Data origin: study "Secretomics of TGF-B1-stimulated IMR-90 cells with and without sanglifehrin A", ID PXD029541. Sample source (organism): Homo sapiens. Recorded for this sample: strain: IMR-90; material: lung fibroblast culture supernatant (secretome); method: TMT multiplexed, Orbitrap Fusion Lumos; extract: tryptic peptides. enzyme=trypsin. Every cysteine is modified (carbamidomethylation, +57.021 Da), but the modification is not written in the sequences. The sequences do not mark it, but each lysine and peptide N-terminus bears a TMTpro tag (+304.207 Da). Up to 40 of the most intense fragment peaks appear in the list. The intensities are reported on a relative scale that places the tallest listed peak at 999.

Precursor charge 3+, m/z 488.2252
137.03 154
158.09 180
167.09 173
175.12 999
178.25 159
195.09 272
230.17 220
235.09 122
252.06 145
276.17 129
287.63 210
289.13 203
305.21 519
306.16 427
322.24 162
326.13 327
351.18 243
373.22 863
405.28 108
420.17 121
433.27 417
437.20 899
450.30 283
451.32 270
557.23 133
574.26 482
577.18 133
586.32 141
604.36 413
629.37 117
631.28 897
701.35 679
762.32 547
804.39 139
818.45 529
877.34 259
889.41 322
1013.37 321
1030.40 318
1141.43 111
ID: QH[Oxidation]DMGHMMR (almost certain, 99%)
PTMs: oxidation on H2; Elemental formula: C52[13C]7H96N18[15N]2O17S3; Theoretical neutral mass: 1461.6600 Da; Share of listed intensity explained: 70%; Backbone bonds with an ion: 8 of 8; From protein: Fibronectin (FN1, P02751); Position in protein: 487-495; Organism: Homo sapiens
Peak assignments:
- 158.09: y1-NH3+
- 167.09: GH-CO internal
- 175.12: y1+
- 195.09: GH internal
- 287.63: y4++
- 289.13: y2-NH3+
- 305.21: intact tag
- 306.16: y2+
- 326.13: MGH internal
- 351.18: b3++
- 405.28: a1+
- 420.17: y3-NH3+
- 433.27: b1+
- 437.20: y3+
- 557.23: y4-NH3+
- 574.26: y4+
- 586.32: b2+
- 631.28: y5+
- 701.35: b3+
- 762.32: y6+
- 877.34: y7+
- 889.41: b5+
- 1013.37: y8-NH3+
- 1030.40: y8+